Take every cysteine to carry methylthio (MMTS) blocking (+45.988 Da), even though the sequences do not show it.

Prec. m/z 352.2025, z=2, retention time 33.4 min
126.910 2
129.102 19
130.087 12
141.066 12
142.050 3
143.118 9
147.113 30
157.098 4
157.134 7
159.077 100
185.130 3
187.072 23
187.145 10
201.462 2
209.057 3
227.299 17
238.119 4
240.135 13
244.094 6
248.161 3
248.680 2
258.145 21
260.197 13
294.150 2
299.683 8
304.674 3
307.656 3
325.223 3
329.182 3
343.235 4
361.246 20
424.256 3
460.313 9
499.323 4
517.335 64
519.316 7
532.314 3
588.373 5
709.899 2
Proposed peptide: DAGVTIK
Probability correct: 99%
Also possible: -
Formula: C30H54N8O11
Calculated mass: 702.3912 Da
Matched intensity: 76%
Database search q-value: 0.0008
Order not shown by the fragments: none
Peak annotations: a(2) (159.077), y(5) (517.335), y(1) (147.113), b(2) (187.072), GVT internal (258.145), y(3) (361.246), y(1)-18 (129.102), GVT-18 internal (240.135), y(2) (260.197), y(1)-17 (130.087), y(4) (460.313), b(3) (244.094), y(6) (588.373), y(3)-18 (343.235), GV internal (157.098), y(5)-18 (499.323), AGVT internal (329.182)

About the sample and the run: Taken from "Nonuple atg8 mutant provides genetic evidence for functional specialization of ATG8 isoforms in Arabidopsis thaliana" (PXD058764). The biological material was derived from Arabidopsis thaliana. Sample details: strain: Col-0; material: seedlings, 7-day-old; extract: streptavidin pull-down of biotinylated proteins, on-bead trypsin digest. The digesting enzyme was trypsin. Tandem mass spectra were obtained on Orbitrap Exploris 480 by means of HCD fragmentation.